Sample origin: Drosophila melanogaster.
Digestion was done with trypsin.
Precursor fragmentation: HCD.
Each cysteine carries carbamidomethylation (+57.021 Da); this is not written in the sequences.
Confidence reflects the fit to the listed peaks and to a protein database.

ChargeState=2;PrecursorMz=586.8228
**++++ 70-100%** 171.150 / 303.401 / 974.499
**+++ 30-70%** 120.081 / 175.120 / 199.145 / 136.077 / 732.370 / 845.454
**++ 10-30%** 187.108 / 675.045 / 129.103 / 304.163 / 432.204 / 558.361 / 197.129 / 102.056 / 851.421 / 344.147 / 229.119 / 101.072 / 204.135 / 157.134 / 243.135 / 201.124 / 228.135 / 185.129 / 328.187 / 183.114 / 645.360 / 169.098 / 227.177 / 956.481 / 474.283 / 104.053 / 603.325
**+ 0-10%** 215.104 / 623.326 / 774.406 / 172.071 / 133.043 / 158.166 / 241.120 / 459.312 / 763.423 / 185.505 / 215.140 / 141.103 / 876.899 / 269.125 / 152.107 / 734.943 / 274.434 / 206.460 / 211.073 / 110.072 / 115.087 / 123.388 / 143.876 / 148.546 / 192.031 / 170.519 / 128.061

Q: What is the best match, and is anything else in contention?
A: VVEIEEWLR (near certain)

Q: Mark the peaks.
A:
a2: 171.150
y7: 974.499
y1: 175.120
b2: 199.145
y5: 732.370
y6: 845.454
Imm-E: 102.056
b3: 328.187
y7-H2O: 956.481
y3: 474.283
y4: 603.325

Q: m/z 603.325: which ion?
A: m/z 603.325 is identified as y4, representing the last 4 residues (EWLR), charge 1+.